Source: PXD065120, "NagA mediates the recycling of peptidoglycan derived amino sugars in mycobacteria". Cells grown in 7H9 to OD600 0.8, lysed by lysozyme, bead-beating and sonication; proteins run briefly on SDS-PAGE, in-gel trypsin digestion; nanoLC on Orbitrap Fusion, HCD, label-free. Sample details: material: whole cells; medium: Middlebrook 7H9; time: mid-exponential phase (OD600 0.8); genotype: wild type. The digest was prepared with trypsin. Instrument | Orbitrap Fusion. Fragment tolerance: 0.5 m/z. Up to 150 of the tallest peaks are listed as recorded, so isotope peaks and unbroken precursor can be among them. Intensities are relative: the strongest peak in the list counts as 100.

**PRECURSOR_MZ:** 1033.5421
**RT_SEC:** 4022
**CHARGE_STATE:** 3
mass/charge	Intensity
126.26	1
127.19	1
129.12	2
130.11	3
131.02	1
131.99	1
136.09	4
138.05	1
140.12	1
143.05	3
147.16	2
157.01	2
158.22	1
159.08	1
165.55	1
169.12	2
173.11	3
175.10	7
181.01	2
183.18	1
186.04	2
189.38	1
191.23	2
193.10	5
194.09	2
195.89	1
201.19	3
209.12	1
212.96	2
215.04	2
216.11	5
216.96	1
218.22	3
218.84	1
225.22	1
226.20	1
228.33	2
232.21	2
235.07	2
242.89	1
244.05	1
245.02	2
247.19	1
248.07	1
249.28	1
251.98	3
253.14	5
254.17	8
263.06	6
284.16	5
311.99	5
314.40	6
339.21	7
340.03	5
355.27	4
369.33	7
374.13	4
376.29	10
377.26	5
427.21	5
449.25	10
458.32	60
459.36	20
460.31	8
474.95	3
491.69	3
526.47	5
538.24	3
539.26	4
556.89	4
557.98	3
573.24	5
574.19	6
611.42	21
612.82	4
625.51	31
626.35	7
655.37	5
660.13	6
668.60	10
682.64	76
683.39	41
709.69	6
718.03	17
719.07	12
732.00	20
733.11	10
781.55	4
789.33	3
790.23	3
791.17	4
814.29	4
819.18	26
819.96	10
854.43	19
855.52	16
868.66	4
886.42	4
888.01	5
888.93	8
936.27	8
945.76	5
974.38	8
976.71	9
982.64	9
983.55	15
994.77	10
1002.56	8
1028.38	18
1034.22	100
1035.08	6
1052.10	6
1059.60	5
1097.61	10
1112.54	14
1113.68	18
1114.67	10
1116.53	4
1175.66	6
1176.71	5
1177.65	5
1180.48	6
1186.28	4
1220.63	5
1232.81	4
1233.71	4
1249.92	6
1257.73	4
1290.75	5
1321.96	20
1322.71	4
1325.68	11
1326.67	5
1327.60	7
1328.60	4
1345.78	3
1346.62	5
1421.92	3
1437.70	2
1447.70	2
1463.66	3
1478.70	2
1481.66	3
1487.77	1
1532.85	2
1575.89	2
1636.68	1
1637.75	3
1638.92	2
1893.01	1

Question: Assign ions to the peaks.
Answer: [(175.10, "y1 +R"), (458.32, "y4 +PVS"), (573.24, "y5 +D"), (854.43, "y8 +PIA"), (982.64, "y9 +K"), (1097.61, "y10 +D"), (1325.68, "y12 +DI"), (819.18, "y15++ +PTI"), (254.17, "b2 +RP"), (1112.54, "b10"), (556.89, "b10++"), (625.51, "b11++ +H"), (682.64, "b12++ +N"), (732.00, "b13++ +V"), (1346.62, "b12-NH3"), (129.12, "a1"), (936.27, "b17-H2O++ or b17-NH3++"), (459.36, "y4 iso1"), (1326.67, "y12 iso1")]

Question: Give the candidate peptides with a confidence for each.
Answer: RPDLTIATEDHNVPTIDIDKPIADPVSR [0.98]

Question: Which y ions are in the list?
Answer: y1, y4, y5, y8, y9, y10, y12 and y15.